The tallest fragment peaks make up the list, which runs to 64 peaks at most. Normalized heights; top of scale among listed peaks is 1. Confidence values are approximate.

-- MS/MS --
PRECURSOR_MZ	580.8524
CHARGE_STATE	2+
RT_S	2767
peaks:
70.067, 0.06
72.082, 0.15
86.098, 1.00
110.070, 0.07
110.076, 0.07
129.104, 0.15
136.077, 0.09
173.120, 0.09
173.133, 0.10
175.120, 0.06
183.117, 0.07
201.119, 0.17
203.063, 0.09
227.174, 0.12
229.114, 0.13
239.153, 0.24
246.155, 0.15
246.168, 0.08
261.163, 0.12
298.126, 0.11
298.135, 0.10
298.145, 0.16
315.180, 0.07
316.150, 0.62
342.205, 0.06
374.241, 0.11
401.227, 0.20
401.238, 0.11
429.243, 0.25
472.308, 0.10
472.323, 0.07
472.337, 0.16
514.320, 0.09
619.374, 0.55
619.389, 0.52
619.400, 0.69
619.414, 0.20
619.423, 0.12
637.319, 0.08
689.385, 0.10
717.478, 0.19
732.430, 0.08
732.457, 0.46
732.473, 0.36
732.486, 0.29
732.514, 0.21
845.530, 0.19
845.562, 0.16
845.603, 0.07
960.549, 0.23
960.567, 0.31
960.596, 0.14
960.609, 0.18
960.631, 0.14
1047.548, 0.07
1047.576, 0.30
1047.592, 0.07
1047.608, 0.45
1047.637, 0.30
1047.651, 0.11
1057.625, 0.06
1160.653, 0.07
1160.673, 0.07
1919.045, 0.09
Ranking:
1. LSDLLFILAR (prob. 99%)
Elemental formula: C55H93N13O14 | Calculated monoisotopic mass: 1159.6965 Da | Matched intensity: 32% | Backbone bonds with an ion: 8 of 9 | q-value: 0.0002 | Observed mass: 1159.690 Da
Identified fragments:
- y1, 175.12
- y2, 246.16
- y4, 472.32
- y5, 619.39
- y6, 732.47
- y7, 845.56
- y8, 960.60
- y9, 1047.61
- b3, 316.15
- b6, 689.39
- b3-H2O, 298.14
- internal LLF, 374.24
- imm L/I, 86.10

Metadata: The sample was taken from Streptomyces globisporus. Streptomyces isolates from the rhizosphere of wild medicinal plants are screened for novel bioactive compounds, with shotgun proteomics used to support discovery and characterization. Isolates were grown in ISP-4 broth for three days and their intracellular proteins were profiled. The sample: material: mycelium; setting: rhizosphere isolate of wild medicinal plants; medium: ISP-4 broth; time: 3 days growth; extract: intracellular proteins, tryptic digest. For digestion, trypsin was used. What were the spectra measured on? TripleTOF 5600.